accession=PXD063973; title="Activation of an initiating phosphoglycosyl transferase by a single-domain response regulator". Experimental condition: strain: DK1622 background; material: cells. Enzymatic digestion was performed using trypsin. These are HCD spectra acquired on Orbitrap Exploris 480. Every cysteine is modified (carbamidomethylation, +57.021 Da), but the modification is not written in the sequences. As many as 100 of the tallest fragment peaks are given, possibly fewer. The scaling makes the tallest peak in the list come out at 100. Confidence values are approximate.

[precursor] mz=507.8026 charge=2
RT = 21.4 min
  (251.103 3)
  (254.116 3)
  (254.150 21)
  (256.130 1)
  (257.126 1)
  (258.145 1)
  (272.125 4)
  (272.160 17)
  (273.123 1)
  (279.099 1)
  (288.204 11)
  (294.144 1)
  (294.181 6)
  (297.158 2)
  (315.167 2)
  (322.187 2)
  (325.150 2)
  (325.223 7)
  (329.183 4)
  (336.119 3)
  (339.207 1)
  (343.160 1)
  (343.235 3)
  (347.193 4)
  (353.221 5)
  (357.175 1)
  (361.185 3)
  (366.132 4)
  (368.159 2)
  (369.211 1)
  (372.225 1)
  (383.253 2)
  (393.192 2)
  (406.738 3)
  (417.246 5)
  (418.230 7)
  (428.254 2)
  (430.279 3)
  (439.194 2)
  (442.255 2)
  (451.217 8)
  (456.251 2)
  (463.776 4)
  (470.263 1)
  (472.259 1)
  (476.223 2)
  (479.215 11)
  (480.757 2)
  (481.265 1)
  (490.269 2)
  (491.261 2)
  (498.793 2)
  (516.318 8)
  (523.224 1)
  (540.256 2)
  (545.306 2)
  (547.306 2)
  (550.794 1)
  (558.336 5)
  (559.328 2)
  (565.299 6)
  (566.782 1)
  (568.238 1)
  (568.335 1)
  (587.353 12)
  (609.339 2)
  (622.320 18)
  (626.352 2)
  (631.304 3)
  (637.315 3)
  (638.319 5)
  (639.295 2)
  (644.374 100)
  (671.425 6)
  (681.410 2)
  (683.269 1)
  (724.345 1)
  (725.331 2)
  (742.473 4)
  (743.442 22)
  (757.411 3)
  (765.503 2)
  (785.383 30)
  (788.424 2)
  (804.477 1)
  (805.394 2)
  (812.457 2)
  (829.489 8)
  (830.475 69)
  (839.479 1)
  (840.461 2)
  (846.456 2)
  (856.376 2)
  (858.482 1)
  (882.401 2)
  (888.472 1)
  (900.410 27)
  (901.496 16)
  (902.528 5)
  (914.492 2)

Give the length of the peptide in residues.
Residue count: 10.

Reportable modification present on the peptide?
Modifications to report: none.

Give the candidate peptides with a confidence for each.
1. LASVGAVELR (secure)

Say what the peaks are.
b3-H2O = 254.150, internal ASV = 258.145, b3 = 272.160, y2 = 288.204, y5++ = 294.181, internal ASVG = 315.167, b4-H2O = 353.221, internal GAVE = 357.175, y7++ = 372.225, y8-H2O++ = 406.738, y3 = 417.246, b5 = 428.254, y9-H2O++ = 442.255, prec-H2O++ = 498.793, y4 = 516.318, y5 = 587.353, y6 = 644.374, y7 = 743.442, y8-H2O = 812.457, y8 = 830.475

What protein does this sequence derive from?
Class II glutamine amidotransferase domain protein (MXAN_4346, Q1D4A4), residues 81 to 90.

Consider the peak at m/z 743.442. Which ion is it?
Ion: y7. m/z: 743.442. Corresponds to the last 7 residues (VGAVELR), charge 1+.